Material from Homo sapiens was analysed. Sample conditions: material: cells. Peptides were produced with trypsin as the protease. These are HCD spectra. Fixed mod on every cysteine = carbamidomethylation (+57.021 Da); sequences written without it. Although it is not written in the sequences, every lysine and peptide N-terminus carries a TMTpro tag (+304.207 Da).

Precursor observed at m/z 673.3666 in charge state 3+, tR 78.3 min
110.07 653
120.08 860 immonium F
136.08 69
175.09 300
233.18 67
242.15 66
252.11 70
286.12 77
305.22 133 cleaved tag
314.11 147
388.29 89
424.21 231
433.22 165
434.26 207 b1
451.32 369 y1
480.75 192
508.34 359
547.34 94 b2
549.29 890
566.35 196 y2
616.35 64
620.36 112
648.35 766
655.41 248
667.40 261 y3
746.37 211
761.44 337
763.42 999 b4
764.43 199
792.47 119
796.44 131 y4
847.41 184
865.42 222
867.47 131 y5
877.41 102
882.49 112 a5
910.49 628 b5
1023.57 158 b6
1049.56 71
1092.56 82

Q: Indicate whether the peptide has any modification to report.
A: No, none.

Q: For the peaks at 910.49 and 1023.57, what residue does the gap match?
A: They sit 113.08 apart, and that matches leucine or isoleucine (L/I) (residue mass 113.08).

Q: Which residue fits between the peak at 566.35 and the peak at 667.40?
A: Spacing 101.05 -> threonine (T), residue mass 101.05.

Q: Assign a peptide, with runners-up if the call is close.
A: {"ELTDFLQAETDK": "90%"}

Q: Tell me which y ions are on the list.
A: y1, y2, y3, y4 and y5.

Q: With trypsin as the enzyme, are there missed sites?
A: Zero.